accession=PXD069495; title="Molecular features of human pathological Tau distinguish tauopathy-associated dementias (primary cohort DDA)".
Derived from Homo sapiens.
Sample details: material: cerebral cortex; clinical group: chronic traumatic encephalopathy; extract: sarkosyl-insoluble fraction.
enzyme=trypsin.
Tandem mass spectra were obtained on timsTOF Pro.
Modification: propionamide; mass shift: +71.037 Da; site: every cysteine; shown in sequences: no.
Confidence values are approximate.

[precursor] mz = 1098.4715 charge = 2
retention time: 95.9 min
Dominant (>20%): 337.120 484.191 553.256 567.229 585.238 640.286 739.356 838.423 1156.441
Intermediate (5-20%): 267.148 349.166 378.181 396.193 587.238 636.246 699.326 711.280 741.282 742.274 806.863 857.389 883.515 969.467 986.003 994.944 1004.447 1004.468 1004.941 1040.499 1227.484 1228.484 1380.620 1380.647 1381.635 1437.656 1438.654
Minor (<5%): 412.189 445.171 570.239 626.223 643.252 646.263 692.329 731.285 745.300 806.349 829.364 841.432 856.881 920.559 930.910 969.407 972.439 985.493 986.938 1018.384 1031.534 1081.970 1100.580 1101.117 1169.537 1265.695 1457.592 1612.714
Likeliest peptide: (+42.01)-M(+15.99)FFTCGPNEAMVVSGFCR - very high
Theoretical neutral mass: 2194.9308 Da
Error: -1.1 ppm
Explained intensity: 73%
Cleavages seen: 13 of 17
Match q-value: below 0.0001
Protein's organism: Homo sapiens
Neutral mass: 2194.928 Da
Explained peaks: y5 at 640.286; y6 at 739.356; b4 at 585.238; y7 at 838.423; b3 at 484.191; y4 at 553.256; b4-H2O at 567.229; b9 at 1156.441; b2 at 337.120; y13 13C at 1438.654; y8 at 969.467; y13 at 1437.656; y9 at 1040.499; b5-H2O at 741.282; FFT internal at 396.193; FFT-H2O internal at 378.181; b10 13C at 1228.484; y12 at 1380.647; b10 at 1227.484; y2 at 349.166; y15++ 13C at 857.389; y17-H2O++ at 994.944; y15++ at 856.881; b12 at 1457.592; y14++ at 806.349; y10 at 1169.537; FFTC internal at 570.239